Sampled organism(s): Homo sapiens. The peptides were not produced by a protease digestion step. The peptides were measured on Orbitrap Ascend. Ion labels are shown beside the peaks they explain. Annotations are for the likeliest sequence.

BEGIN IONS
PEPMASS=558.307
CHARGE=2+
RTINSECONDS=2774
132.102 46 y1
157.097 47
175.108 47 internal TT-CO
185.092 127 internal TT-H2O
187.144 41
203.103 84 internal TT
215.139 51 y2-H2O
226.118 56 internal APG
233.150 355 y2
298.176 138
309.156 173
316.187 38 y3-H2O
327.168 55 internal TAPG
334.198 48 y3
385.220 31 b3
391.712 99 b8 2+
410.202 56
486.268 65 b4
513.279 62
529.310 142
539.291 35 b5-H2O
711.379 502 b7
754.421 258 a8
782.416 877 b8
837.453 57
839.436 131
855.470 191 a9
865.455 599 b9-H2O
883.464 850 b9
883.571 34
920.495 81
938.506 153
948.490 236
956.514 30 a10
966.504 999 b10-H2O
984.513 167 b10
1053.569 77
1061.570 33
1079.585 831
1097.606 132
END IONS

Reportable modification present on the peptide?
No, none.

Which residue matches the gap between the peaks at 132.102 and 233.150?
The residue matching the gap of 101.048 is threonine (T), residue mass 101.048.

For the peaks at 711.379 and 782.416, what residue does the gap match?
Peak-to-peak difference 71.037; matches alanine (A), residue mass 71.037.

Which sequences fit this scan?
REVTAPGATTL
Confidence: 0.99

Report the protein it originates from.
Mucin-20 (MUC20, Q8N307), residues 508 to 518.

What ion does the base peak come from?
You are looking at b10-H2O at m/z 966.504, which corresponds to the first 10 residues (REVTAPGATT), charge 1+ after loss of water.

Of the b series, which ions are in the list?
b3, b4, b7, b8, b9 and b10.

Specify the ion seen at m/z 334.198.
Peak at m/z 334.198, assigned y3: the last 3 residues (TTL), charge 1+.